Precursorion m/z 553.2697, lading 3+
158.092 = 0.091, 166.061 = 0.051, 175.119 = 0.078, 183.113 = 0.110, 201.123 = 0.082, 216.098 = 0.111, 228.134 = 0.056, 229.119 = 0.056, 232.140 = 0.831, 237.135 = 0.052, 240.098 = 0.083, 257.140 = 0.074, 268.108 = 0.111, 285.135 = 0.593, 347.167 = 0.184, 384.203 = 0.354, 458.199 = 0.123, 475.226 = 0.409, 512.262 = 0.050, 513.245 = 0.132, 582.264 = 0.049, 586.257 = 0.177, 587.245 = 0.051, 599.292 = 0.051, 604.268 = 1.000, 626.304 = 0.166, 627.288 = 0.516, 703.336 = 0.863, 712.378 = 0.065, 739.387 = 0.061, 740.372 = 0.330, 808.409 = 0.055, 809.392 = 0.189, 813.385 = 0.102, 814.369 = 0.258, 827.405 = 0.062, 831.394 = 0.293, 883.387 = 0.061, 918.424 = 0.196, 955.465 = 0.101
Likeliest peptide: FHVQN(+0.98)LSQVEQDGR
Estimated confidence: 50%
Competing matches: FHVQ(+0.98)NLSQVEQDGR - 45%
Too few site-determining ions to place the modification firmly.
Marked peaks (top candidate):
158.092 = 0.091 = y1-NH3, 166.061 = 0.051 = ?, 175.119 = 0.078 = y1, 183.113 = 0.110 = LS-H2O internal, 201.123 = 0.082 = LS internal, 216.098 = 0.111 = SQ internal, 228.134 = 0.056 = VQ internal, 229.119 = 0.056 = N(+0.98)L internal, 232.140 = 0.831 = y2, 237.135 = 0.052 = HV internal, 240.098 = 0.083 = ?, 257.140 = 0.074 = a2, 268.108 = 0.111 = ?, 285.135 = 0.593 = b2, 347.167 = 0.184 = y3, 384.203 = 0.354 = b3, 458.199 = 0.123 = y4-NH3, 475.226 = 0.409 = y4, 512.262 = 0.050 = b4, 513.245 = 0.132 = ?, 582.264 = 0.049 = ?, 586.257 = 0.177 = y5-H2O, 587.245 = 0.051 = y5-NH3, 599.292 = 0.051 = a5, 604.268 = 1.000 = y5, 626.304 = 0.166 = ?, 627.288 = 0.516 = b5, 703.336 = 0.863 = y6, 712.378 = 0.065 = a6, 739.387 = 0.061 = ?, 740.372 = 0.330 = b6, 808.409 = 0.055 = ?, 809.392 = 0.189 = b7-H2O, 813.385 = 0.102 = y7-H2O, 814.369 = 0.258 = y7-NH3, 827.405 = 0.062 = b7, 831.394 = 0.293 = y7, 883.387 = 0.061 = ?, 918.424 = 0.196 = y8, 955.465 = 0.101 = b8

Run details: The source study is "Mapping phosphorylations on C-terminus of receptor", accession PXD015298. Experimental condition: organism: Spodoptera frugiperda; extract: in-gel tryptic digest. Protein digestion was performed with trypsin. Analysis was carried out on Q Exactive HF. Charge deconvolution was applied to those fragments whose charge was readable.